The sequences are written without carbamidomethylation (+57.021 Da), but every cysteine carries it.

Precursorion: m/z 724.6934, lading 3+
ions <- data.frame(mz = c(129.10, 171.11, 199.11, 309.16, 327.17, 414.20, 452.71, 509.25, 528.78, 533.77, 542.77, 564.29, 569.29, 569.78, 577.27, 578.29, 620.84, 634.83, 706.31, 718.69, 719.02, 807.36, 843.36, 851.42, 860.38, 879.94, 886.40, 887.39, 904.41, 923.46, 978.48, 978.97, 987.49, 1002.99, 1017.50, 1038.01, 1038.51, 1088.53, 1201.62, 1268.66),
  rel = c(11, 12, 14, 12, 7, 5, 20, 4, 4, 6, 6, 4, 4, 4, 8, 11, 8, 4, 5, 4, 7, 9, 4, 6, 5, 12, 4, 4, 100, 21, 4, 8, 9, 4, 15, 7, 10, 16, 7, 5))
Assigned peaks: 577.27 is y6, 706.31 is y7, 807.36 is y8, 904.41 is y9, 452.71 is y9 2+, 1017.50 is y10, 509.25 is y10 2+, 1088.53 is y11, 1201.62 is y12, 851.42 is y19 2+, 879.94 is y20 2+, 923.46 is y21 2+, 987.49 is y22 2+, 1038.01 is y23 2+, 199.11 is b2, 327.17 is b3, 414.20 is b4, 843.36 is b11, 542.77 is b13 2+, 578.29 is b14 2+, 1268.66 is b15, 634.83 is b15 2+, 886.40 is y9-H2O, 887.39 is y9-NH3, 978.48 is y22-H2O 2+, 978.97 is y22-NH3 2+, 309.16 is b3-H2O, 533.77 is b13-H2O 2+, 569.29 is b14-H2O 2+, 569.78 is b14-NH3 2+, 171.11 is a2, 718.69 is precursor-H2O 3+, 719.02 is precursor-NH3 3+, 1038.51 is y23 2+ isotope
Top candidate: PTQSGGGGGGSKLALPTENGSGSR (99%)
Elemental formula: C87H146N30O35 | Calculated monoisotopic mass: 2171.0567 Da | Error: +0.8 ppm | Explained intensity: 92% | Bond coverage: 13 of 23 | Order taken from the database: G6-S11, N19-R24

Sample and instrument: The sample: run type: standard. The technique used to fragment the peptides was HCD. Origin: chemical peptide synthesis.